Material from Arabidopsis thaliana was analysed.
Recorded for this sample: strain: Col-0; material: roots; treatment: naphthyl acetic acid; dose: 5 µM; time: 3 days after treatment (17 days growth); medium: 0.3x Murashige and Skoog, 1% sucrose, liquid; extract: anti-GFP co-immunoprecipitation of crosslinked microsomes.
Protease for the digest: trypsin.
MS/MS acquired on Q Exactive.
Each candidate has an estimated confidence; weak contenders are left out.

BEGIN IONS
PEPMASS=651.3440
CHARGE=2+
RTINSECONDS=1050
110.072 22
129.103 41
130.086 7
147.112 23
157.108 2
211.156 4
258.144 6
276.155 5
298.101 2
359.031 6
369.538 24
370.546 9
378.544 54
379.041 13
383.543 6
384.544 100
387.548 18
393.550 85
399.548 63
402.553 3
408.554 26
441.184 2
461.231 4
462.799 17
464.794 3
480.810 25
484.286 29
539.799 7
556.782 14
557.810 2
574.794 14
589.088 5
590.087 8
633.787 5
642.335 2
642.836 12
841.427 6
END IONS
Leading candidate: RVIDNKDNAEK
Estimated confidence: high
PTMs: none
Error: -0.1 ppm
Bonds covered: 4 of 10
Protein: T-complex protein 1 subunit beta (CCT2, Q940P8)
Neutral mass: 1300.673 Da
Stretches of unproven order: R1-D4, N5-D7, N8-A9
Explained peaks: 147.11 -> y1 +K | 276.16 -> y2 +E | 461.23 -> y4 +NA | 484.29 -> b4 | 129.10 -> y1-H2O | 130.09 -> y1-NH3 | 258.14 -> y2-H2O | 642.34 -> prec-H2O 2+ | 642.84 -> prec-NH3 2+